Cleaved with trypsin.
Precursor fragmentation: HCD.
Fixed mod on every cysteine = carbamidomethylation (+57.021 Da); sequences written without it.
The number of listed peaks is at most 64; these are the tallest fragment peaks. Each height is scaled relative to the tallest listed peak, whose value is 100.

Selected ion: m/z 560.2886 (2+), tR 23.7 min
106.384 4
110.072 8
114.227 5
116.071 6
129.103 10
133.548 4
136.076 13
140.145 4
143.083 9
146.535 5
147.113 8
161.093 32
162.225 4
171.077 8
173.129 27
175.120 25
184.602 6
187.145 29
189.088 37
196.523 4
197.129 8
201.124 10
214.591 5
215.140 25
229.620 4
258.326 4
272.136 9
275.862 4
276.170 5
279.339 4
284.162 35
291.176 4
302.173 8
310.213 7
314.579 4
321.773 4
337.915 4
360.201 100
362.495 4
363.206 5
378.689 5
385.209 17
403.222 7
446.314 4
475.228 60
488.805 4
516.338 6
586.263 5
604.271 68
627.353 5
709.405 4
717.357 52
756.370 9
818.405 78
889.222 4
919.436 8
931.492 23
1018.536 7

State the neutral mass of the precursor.
1118.563 Da, found by subtracting 1.00728 from the m/z and multiplying the difference by 2.

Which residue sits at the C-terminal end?
Arginine, i.e. R.

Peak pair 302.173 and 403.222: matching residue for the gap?
The residue matching the gap of 101.049 is threonine (T), residue mass 101.048.

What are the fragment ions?
175.12 = y1 | 360.20 = y3 | 475.23 = y4 | 604.27 = y5 | 717.36 = y6 | 818.41 = y7 | 931.49 = y8 | 189.09 = b2 | 302.17 = b3 | 403.22 = b4 | 272.14 = y2-NH3 | 586.26 = y5-H2O | 171.08 = b2-H2O | 284.16 = b3-H2O | 385.21 = b4-H2O | 161.09 = a2 | 173.13 = internal SL-CO | 187.15 = internal LT-CO | 197.13 = internal LT-H2O | 201.12 = internal SL | 215.14 = internal LT

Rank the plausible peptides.
- TSLTIEN[Deamidated]ANR (confidence 98%)

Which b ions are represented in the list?
b2, b3 and b4.

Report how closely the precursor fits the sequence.
The m/z calculates to 560.2857, so the error is +5.2 ppm.

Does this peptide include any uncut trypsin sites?
None.

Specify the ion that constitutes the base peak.
The ion observed at m/z 360.201 is y3. It represents the last 3 residues (ANR), charge 1+.